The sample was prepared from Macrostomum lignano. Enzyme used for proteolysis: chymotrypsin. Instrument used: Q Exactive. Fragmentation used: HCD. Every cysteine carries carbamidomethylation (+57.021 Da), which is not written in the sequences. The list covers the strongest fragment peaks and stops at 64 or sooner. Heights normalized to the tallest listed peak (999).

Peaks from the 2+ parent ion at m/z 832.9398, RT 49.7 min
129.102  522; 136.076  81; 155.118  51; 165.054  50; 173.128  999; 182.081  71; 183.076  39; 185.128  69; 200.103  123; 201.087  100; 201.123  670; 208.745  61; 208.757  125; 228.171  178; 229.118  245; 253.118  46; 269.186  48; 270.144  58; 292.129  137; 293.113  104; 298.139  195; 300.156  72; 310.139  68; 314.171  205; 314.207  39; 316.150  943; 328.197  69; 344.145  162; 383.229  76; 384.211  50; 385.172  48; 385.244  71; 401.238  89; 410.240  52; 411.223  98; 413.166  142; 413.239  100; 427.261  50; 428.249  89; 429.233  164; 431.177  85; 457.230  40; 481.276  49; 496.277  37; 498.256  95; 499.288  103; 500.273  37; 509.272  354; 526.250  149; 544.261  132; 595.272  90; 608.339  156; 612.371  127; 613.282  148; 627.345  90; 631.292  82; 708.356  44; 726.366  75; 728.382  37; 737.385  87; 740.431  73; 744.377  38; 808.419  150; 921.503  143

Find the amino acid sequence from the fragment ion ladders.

In neutral form, the 2+ precursor at m/z 832.9398 has a mass of 1663.865 Da.

y ladder as read from the C-terminus, with water plus a proton (19.018) as the base:
y1 182.081: +163.063 = Y
y2 310.139: +128.058 = Q
y4 509.272: +199.133 = possibly A + K
y5 608.339: +99.067 = V
y6 737.385: +129.046 = E
y7 808.419: +71.034 = A
y8 921.503: +113.084 = L/I
Delta mass, final y ion to intact peptide (MH+): 743.37 = an unread stretch

Starting from a proton (1.007), the b series reads from the N-terminus:
b2 201.123: +200.116 = possibly L/I + S, or T + V
b3 316.150: +115.027 = D
b4 429.233: +113.083 = L/I
b5 544.261: +115.028 = D
b6 631.292: +87.031 = S
b7 744.377: +113.085 = L/I

That gives (200.116 Da)DLDSLLAEV(199.133 Da)QY; these steps do not settle the rest. Read L as L or I.

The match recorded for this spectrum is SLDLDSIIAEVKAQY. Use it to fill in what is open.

SL accounts for the 200.116 gap (calc. 200.116).
KA accounts for the 199.133 gap (calc. 199.132).
The peptide's calculated mass is 1663.867 Da.

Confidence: near certain
Peak labels: [(136.076, "imm. Y"), (173.128, "a2"), (182.081, "y1"), (183.076, "internal AE-H2O"), (185.128, "internal IA"), (200.103, "internal AQ"), (201.087, "internal AE"), (201.123, "b2"), (228.171, "internal VK"), (229.118, "internal LD"), (292.129, "y2-H2O"), (293.113, "y2-NH3"), (298.139, "b3-H2O"), (300.156, "internal AEV"), (310.139, "y2"), (314.171, "internal IAE"), (314.207, "internal SII"), (316.150, "b3"), (328.197, "internal KAQ"), (344.145, "internal DLD"), (385.244, "internal SIIA"), (401.238, "a4"), (411.223, "b4-H2O"), (413.239, "internal IAEV"), (428.249, "internal AEVK"), (429.233, "b4"), (431.177, "internal DLDS"), (457.230, "internal LDLD"), (509.272, "y4"), (526.250, "b5-H2O"), (544.261, "b5"), (608.339, "y5"), (613.282, "b6-H2O"), (631.292, "b6"), (726.366, "b7-H2O"), (737.385, "y6"), (744.377, "b7"), (808.419, "y7"), (921.503, "y8")]